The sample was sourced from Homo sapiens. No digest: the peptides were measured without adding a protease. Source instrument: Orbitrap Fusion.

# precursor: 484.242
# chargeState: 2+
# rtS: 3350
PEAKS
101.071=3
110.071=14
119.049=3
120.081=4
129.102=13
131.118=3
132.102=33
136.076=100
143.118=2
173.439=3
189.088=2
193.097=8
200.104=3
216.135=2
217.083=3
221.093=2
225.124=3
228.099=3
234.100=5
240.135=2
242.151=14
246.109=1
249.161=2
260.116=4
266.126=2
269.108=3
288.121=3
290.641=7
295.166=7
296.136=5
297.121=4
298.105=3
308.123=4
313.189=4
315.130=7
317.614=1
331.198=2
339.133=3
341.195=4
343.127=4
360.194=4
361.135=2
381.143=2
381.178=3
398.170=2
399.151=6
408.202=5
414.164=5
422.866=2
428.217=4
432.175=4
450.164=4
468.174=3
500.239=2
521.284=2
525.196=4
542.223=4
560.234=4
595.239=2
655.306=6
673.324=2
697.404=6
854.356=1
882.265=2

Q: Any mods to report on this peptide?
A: No.

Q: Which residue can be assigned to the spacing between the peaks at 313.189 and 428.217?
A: Gap: 115.028 | Match: aspartate (D) | Residue mass: 115.027

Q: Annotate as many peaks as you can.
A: 132.10 y(1), 295.17 y(2), 655.31 y(6), 242.15 b(2), 313.19 b(3), 428.22 b(4), 673.32 b(7), 225.12 b(2)-NH3, 189.09 internal TS, 193.10 internal GY-CO, 200.10 internal QA, 217.08 internal DT, 221.09 internal GY, 228.10 internal TSG-H2O, 246.11 internal TSG, 288.12 internal ADT, 315.13 internal QAD, 361.14 internal DTSG, 101.07 immonium Q, 136.08 immonium Y

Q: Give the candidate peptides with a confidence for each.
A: IQADTSGYL
ID confidence: 99%
Competing matches: none